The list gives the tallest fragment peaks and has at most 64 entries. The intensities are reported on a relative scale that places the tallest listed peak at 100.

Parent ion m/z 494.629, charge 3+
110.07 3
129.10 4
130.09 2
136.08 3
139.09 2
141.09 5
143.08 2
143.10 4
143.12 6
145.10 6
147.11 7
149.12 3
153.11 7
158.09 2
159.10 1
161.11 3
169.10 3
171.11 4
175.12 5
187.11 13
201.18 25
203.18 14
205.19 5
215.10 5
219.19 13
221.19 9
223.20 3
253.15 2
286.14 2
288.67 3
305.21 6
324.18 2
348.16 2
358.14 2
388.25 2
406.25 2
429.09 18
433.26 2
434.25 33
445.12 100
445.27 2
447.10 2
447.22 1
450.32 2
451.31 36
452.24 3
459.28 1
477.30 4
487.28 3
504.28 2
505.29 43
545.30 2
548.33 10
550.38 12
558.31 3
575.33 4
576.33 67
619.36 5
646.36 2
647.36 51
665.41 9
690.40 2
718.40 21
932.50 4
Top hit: (itraq8)-EAAAAVDVK(itraq8) [high]
Molecular formula: C51[13C]14H112N16[15N]2O20
Calculated monoisotopic mass: 1480.8711 Da
Matched intensity: 55%
Bond coverage: 8 of 8
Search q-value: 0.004
Assignments: 143.08 is int(AA) | 143.12 is int(AV-CO) | 171.11 is int(AV) | 187.11 is int(VD-CO) | 215.10 is int(VD) | 286.14 is int(AVD) | 305.21 is whole tag | 406.25 is a1 | 434.25 is b1 | 445.27 is y6-NH3++ | 451.31 is y1 | 477.30 is a2 | 487.28 is b2-H2O | 505.29 is b2 | 548.33 is a3 | 550.38 is y2 | 558.31 is b3-H2O | 576.33 is b3 | 619.36 is a4 | 647.36 is b4 | 665.41 is y3 | 690.40 is a5 | 718.40 is b5 | 932.50 is b7

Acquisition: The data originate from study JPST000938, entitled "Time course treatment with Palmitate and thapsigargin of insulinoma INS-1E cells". Source organism: Rattus rattus. Conditions of this sample: material: INS-1E insulinoma cells; strain: INS-1E. Digest: trypsin. Run on LTQ Orbitrap Velos, fragmented with HCD.